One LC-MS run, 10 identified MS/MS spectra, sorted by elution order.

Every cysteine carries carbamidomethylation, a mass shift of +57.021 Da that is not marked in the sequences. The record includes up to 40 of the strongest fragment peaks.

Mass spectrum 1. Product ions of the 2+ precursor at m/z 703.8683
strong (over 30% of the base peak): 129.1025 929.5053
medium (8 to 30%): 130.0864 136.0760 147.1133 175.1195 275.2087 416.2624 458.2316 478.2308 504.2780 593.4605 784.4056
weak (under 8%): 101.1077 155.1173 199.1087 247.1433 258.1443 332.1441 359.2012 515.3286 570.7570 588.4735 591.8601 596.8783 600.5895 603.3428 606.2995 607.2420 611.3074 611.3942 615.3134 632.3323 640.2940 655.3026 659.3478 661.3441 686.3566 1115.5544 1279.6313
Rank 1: KYADPTVQNDKK
Estimated confidence: 99%
Next best: none found
Theoretical neutral mass: 1405.7201 Da; Intensity explained: 62%; Bond coverage: 6 of 11; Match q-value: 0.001; Order not shown by the fragments: K1-Y2, A3-D4, P5-V7, N9-D10
Fragment assignments:
129.1025  y1-H2O
929.5053  y8
478.2308  b4
147.1133  y1
136.0760  Y immonium
275.2087  y2
504.2780  y4
130.0864  y1-NH3
1115.5544  y10
655.3026  int PTVQND
101.1077  a1
632.3323  y5
615.3134  y5-NH3

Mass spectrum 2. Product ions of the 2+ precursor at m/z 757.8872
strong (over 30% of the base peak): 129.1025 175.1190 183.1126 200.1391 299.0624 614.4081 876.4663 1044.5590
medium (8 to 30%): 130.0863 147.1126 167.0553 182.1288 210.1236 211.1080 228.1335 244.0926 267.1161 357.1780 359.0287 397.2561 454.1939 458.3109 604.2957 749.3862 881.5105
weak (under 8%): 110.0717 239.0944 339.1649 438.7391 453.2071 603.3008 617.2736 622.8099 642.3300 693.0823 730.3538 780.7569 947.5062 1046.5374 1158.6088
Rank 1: QVENPAPSGHTHLK
Estimated confidence: 99%
Next best: none found
Theoretical neutral mass: 1513.7637 Da; Intensity explained: 52%; Bond coverage: 7 of 13; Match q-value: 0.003; Order not shown by the fragments: Q1-V2, P7-T11, H12-L13
Fragment assignments:
129.1025  y1-H2O
876.4663  y8
1044.5590  y10
200.1391  a2
228.1335  b2
454.1939  b4-NH3
357.1780  b3
211.1080  b2-NH3
244.0926  int EN
147.1126  y1
130.0863  y1-NH3
210.1236  b2-H2O
397.2561  y3
749.3862  parent-NH3^2+
438.7391  y8^2+
339.1649  b3-H2O
947.5062  y9
453.2071  b4-H2O
1158.6088  y11
110.0717  H immonium

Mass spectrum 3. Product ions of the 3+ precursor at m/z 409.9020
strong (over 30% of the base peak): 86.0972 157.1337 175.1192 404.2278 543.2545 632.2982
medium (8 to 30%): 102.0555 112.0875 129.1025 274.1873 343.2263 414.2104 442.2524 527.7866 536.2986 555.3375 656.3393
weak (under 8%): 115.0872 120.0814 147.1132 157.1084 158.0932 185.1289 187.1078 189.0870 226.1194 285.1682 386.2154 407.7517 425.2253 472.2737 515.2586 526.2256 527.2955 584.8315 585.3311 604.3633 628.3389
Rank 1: RQEELLQRR
Estimated confidence: 99%
Next best: none found
Theoretical neutral mass: 1226.6844 Da; Intensity explained: 73%; Bond coverage: 6 of 8; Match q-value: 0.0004; Order not shown by the fragments: L6-R8
Fragment assignments:
86.0972  L/I immonium
175.1192  y1
543.2545  b4
404.2278  parent-NH3^3+
536.2986  y8^2+
442.2524  y3-NH3
112.0875  R-NH3 immonium
555.3375  y4-NH3
343.2263  y5^2+
102.0555  E immonium
414.2104  b3
656.3393  b5
527.7866  y8-NH3^2+
515.2586  a4
285.1682  b2
157.1084  y1-H2O
526.2256  b4-NH3
158.0932  y1-NH3
407.7517  y6^2+
527.2955  b8^2+
386.2154  a3
472.2737  y7^2+

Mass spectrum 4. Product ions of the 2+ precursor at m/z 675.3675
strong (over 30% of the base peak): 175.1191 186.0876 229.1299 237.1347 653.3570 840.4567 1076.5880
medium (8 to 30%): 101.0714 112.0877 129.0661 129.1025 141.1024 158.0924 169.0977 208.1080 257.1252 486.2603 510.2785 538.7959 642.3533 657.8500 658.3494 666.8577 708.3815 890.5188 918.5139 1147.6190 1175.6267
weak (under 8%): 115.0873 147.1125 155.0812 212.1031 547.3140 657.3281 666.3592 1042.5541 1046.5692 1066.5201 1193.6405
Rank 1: GAGAPRPTPLQER
Estimated confidence: 99%
Next best: none found
Theoretical neutral mass: 1348.7211 Da; Intensity explained: 78%; Bond coverage: 8 of 12; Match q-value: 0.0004; Order not shown by the fragments: G1-A2, P5-R6, P7-T8, P9-L10
Fragment assignments:
175.1191  y1
840.4567  y7
186.0876  b3
1076.5880  y9-NH3
229.1299  a4
538.7959  y9-NH3^2+
666.8577  parent-NH3^2+
918.5139  b10
1147.6190  y10-NH3
257.1252  b4
1175.6267  b12
101.0714  a2
642.3533  y5
158.0924  a3
510.2785  b6
141.1024  int AP-CO
129.0661  b2
708.3815  b8
112.0877  R-NH3 immonium
890.5188  a10
169.0977  int AP
547.3140  y9^2+
1046.5692  b11
666.3592  parent-H2O^2+

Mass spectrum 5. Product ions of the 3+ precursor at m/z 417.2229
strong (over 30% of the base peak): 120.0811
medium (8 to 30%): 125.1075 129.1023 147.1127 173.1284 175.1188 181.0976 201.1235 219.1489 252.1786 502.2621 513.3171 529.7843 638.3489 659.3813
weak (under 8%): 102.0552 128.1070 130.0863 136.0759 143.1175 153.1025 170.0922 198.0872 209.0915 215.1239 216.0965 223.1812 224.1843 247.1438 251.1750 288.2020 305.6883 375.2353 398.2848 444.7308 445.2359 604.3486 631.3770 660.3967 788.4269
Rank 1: FVGGTEENIRK
Estimated confidence: 99%
Next best: none found
Theoretical neutral mass: 1248.6463 Da; Intensity explained: 61%; Bond coverage: 5 of 10; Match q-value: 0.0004; Order not shown by the fragments: F1-V2, E7-R10
Fragment assignments:
120.0811  F immonium
219.1489  a2
129.1023  y1-H2O
659.3813  y5
147.1127  y1
513.3171  y4-NH3
502.2621  y9^2+
130.0863  y1-NH3
788.4269  y6
102.0552  E immonium
398.2848  y3-H2O
445.2359  y7^2+
198.0872  int GGT-H2O
247.1438  b2
216.0965  int GGT

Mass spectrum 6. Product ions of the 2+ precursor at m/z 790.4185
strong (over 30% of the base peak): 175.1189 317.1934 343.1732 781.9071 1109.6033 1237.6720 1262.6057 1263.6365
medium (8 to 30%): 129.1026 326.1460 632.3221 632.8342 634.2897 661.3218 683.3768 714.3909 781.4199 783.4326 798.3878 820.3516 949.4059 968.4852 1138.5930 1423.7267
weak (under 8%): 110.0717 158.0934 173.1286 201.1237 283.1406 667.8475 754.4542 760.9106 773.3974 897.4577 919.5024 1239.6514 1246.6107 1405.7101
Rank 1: RADVGIAVHGATDAAR
Estimated confidence: 99%
Next best: none found
Theoretical neutral mass: 1578.8227 Da; Intensity explained: 75%; Bond coverage: 10 of 15; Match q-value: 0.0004; Order not shown by the fragments: A2-D3, G5-I6, G10-D13
Fragment assignments:
317.1934  y3
781.9071  parent-NH3^2+
343.1732  b3
1263.6365  b13
175.1189  y1
1237.6720  y13
632.3221  b13^2+
798.3878  y8
1138.5930  y12
683.3768  b7
968.4852  y10
781.4199  parent-H2O^2+
1423.7267  y15
326.1460  b3-NH3
661.3218  y7
667.8475  b14^2+
110.0717  H immonium
897.4577  y9
919.5024  b9
158.0934  y1-NH3
1405.7101  b15
1246.6107  b13-NH3

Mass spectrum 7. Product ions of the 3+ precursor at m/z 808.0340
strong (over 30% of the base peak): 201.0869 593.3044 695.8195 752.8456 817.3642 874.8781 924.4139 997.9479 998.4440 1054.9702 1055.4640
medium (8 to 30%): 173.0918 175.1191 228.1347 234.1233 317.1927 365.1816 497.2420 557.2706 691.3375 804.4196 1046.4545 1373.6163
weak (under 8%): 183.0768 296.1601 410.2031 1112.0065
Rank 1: EALNFVDENPNADREDFEAAR
Estimated confidence: 99%
Next best: none found
Theoretical neutral mass: 2421.0833 Da; Intensity explained: 93%; Bond coverage: 12 of 20; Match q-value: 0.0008; Order not shown by the fragments: E1-A2, P10-D13, R14-D16, F17-E18
Fragment assignments:
874.8781  y15^2+
924.4139  y16^2+
998.4440  y17^2+ 13C
817.3642  y14^2+
1055.4640  y18^2+ 13C
593.3044  y5
201.0869  b2
997.9479  y17^2+
1054.9702  y18^2+
695.8195  y12^2+
752.8456  y13^2+
175.1191  y1
173.0918  a2
228.1347  int LN
317.1927  y3
497.2420  y8^2+
557.2706  b5-H2O
1373.6163  y12-NH3
1046.4545  y18-NH3^2+
296.1601  b3-H2O
183.0768  b2-H2O
410.2031  b4-H2O

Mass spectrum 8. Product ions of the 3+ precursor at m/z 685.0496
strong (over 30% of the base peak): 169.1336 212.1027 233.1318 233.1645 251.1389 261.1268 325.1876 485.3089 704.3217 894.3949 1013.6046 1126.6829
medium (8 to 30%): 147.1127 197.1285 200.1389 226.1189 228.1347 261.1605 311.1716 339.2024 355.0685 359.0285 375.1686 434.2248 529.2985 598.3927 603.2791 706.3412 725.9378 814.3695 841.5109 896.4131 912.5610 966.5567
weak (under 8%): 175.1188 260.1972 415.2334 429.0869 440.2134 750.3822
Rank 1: M[Oxidation]LNLDPNILTADKLPQIK
Estimated confidence: 99%
Next best: none found
Theoretical neutral mass: 2052.1289 Da; Intensity explained: 63%; Bond coverage: 12 of 17; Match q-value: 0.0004; Order not shown by the fragments: M1-L2, L4-D5, P6-N7, D12-K13, P15-Q16
Fragment assignments:
485.3089  y4
233.1318  a2
212.1027  int PN
1013.6046  y9
261.1268  b2
1126.6829  y10
325.1876  int PNI
725.9378  y13^2+
226.1189  int PQ
375.1686  b3
912.5610  y8
197.1285  b2-CH4SO
228.1347  int LN
339.2024  int LPQ
603.2791  b5
147.1127  y1
841.5109  y7
598.3927  y5
814.3695  b7
200.1389  int LN-CO
311.1716  b3-CH4SO
260.1972  y2
750.3822  b7-CH4SO
440.2134  int NLDP

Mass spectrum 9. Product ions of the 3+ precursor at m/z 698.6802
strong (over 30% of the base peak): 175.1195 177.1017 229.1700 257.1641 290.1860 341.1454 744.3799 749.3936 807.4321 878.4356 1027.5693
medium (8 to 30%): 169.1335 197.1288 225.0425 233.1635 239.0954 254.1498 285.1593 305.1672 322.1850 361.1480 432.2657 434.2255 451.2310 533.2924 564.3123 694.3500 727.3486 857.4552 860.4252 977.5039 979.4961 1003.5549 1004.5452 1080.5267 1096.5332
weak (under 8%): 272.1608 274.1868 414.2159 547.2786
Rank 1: QQFSM[Oxidation]IPQDPVLFDGTVR
Estimated confidence: 90%
Next best: none found
Theoretical neutral mass: 2093.0252 Da; Intensity explained: 14%; Bond coverage: 6 of 17; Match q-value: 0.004; Order not shown by the fragments: Q1-D9, P10-V11, D14-T16
Fragment assignments:
175.1195  y1
807.4321  y7
1003.5549  y9
694.3500  y6
274.1868  y2
547.2786  y5

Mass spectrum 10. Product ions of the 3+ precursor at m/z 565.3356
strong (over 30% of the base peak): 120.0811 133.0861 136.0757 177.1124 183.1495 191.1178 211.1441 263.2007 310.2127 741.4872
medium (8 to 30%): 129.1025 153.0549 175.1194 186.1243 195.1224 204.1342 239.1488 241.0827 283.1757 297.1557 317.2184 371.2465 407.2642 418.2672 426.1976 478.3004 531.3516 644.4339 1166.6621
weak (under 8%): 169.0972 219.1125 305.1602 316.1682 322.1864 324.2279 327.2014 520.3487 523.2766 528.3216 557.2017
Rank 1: AFPLVPAQEPLITLGK
Estimated confidence: 99%
Next best: none found
Theoretical neutral mass: 1692.9814 Da; Intensity explained: 49%; Bond coverage: 9 of 15; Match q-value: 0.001; Order not shown by the fragments: A1-F2, L4-V5, P6-E9, G15-K16
Fragment assignments:
120.0811  F immonium
741.4872  y7
191.1178  a2
310.2127  int PLV
418.2672  y4
204.1342  y2
426.1976  int PAQE
407.2642  int PLVP
297.1557  int PAQ
531.3516  y5
478.3004  int PLVPA
644.4339  y6
371.2465  y7^2+
129.1025  y1-H2O
317.2184  y3
186.1243  y2-H2O
324.2279  int PLI
219.1125  b2
528.3216  b5
316.1682  b3

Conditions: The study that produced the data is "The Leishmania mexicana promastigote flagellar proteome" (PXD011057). organism=Leishmania mexicana MHOM/GT/2001/U1103. The study defines the protein composition of the Leishmania mexicana promastigote flagellum. Promastigotes were deflagellated by calcium shock and mechanical shearing; isolated flagella and deflagellated cell bodies were each split into detergent-soluble and detergent-insoluble fractions, and the four fractions were compared by label-free spectral index quantitation (SINQ) to find proteins enriched in each. Calcium shock and shearing, sucrose gradient centrifugation, 1% octylglucoside soluble/insoluble split; SDS-PAGE lanes cut into eight gel slices, TCEP/iodoacetamide, PNGase F deglycosylation, trypsin digestion, C18 desalting; Ultimate 3000 RSLCnano coupled to Q Exactive Orbitrap. Sample conditions: run type: fraction series; time: promastigote stage; material: deflagellated cell bodies; extract: detergent-soluble (1% octylglucoside supernatant); fraction: gel slice 3. The digestion used trypsin. The mass spectrometer used for acquisition was Q Exactive.